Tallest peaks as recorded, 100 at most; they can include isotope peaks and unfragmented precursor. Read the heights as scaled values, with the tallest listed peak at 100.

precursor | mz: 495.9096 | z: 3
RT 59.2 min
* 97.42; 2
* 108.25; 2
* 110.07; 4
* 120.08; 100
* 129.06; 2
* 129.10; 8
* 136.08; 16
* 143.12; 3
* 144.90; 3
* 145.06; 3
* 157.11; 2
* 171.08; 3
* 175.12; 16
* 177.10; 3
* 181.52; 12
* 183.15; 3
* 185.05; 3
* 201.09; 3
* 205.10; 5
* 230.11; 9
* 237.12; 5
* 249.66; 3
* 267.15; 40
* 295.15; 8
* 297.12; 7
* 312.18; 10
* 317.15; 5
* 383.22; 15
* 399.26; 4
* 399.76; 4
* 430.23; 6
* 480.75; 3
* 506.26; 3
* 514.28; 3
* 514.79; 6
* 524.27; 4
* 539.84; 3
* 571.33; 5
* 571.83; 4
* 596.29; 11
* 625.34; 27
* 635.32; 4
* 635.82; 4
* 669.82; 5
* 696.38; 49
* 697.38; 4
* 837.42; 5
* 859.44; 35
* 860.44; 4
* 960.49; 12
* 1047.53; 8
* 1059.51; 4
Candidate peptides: {"FFGSSTYAELAHR": 0.99}
PTMs: none
Theoretical neutral mass: 1484.7048 Da
Explained intensity: 77%
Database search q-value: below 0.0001
Protein: Putative amino acid transporter AAT1 (AAT1, S8G5X3)
Species: Toxoplasma gondii
Residues the ladder does not order: G3-S4, E9-L10
Labelled peaks:
110.07  Imm-H
120.08  Imm-F
136.08  Imm-Y
145.06  int. GS
157.11  y(1)-H2O
175.12  y(1)
177.10  int. FG-CO
201.09  int. AE
205.10  int. FG
267.15  a(2)
295.15  b(2)
312.18  y(2)
383.22  y(3)
430.23  y(7) 2+
480.75  y(8) 2+
524.27  y(9) 2+
596.29  y(11) 2+
625.34  y(5)
669.82  y(12) 2+
696.38  y(6)
697.38  y(6) M+1
859.44  y(7)
860.44  y(7) M+1
960.49  y(8)
1047.53  y(9)

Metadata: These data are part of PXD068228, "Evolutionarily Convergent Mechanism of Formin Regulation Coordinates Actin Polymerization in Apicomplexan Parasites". Source organism: Toxoplasma gondii ME49. Conditions of this sample: strain: ME49; extract: in-gel tryptic digest. Protein cleavage by trypsin. MS/MS acquired on Orbitrap Eclipse.